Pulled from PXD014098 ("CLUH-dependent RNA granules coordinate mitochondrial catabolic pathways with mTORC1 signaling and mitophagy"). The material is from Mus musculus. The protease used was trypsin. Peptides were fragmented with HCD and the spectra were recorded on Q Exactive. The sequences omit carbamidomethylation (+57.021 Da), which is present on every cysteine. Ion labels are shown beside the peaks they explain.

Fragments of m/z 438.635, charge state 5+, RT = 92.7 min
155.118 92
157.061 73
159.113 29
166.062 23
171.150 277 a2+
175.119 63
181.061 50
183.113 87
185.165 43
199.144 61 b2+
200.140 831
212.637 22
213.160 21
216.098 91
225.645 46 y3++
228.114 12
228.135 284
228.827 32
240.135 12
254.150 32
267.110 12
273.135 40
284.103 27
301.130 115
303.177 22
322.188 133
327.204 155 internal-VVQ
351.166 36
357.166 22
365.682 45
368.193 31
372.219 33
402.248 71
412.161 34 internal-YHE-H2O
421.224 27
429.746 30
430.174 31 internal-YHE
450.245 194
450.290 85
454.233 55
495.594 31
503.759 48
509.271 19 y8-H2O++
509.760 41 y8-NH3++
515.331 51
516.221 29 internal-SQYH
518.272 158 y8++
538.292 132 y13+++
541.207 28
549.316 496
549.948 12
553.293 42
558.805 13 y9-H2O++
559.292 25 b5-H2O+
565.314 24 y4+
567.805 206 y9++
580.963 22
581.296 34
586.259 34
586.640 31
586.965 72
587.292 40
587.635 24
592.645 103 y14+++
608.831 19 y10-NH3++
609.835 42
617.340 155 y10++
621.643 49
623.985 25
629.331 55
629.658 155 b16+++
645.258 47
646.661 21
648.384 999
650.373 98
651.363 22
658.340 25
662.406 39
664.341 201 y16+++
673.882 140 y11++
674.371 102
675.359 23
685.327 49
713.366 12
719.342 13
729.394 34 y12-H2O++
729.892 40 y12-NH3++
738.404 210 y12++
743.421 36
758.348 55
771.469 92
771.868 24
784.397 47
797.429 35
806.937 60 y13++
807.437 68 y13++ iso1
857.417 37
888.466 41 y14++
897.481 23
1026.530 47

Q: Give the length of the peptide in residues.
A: 18 amino acid residues.

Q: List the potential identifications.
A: VVSQYHELVVQARDDFRK
P(correct): 0.99

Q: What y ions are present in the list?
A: y3, y4, y8, y9, y10, y11, y12, y13, y14 and y16.

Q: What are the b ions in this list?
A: b2 and b16.

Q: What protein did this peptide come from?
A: MICOS complex subunit Mic60 (Immt, Q8CAQ8), residues 353 to 370.

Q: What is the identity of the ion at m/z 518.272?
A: That's y8++ at m/z 518.272, in other words the last 8 residues (QARDDFRK), charge 2+.